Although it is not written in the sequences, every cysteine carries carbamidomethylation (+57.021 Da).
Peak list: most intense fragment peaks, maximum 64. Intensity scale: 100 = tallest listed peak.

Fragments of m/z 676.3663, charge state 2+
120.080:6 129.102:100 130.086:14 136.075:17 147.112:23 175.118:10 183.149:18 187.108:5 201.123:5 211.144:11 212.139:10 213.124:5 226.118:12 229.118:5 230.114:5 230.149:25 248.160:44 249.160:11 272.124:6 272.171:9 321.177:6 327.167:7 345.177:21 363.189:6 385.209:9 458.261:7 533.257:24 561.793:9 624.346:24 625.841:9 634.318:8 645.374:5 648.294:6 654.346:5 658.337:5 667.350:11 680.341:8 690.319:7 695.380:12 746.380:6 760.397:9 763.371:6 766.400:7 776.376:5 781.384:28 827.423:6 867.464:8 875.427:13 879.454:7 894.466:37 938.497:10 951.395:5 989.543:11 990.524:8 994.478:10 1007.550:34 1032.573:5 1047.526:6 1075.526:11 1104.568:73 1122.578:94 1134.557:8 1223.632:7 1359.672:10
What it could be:
1. TKDLLFRDDTK | very high, 99%
Modifications: none | Theoretical neutral mass: 1350.7143 Da | Precursor error: +2.7 ppm | Matched intensity: 62% | Protein: Serotransferrin (LOC113916747, A0A6J2CBT6) | Location: 656-666 | Taxon: Zalophus californianus | Observed mass: 1350.718 Da | Stretches of unproven order: R7-D8
Annotation: 147.112: y_1, 248.160: y_2, 363.189: y_3, 634.318: y_5, 781.384: y_6, 894.466: y_7, 1007.550: y_8, 1122.578: y_9, 561.793: y_9^2, 625.841: y_10^2, 230.149: b_2, 345.177: b_3, 458.261: b_4, 989.543: b_8, 1104.568: b_9, 129.102: y_1-H2O, 130.086: y_1-NH3, 763.371: y_6-H2O, 990.524: y_8-NH3, 212.139: b_2-H2O, 213.124: b_2-NH3, 327.167: b_3-H2O, 201.123: int DL-CO, 229.118: int DL, 120.080: F immonium

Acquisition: The sample was sourced from Zalophus californianus. Proteomics of cerebrospinal fluid from stranded California sea lions to find candidate biomarkers of domoic acid toxicosis. Animals were grouped as acute toxicosis (n=8), chronic toxicosis (n=19) or no toxicosis (n=13), with 40 post-mortem CSF samples analysed label-free. Conditions of this sample: material: cerebrospinal fluid; setting: stranded animals in rehabilitation, collected post-mortem. The digestion used trypsin. Data acquired on Orbitrap Fusion Lumos.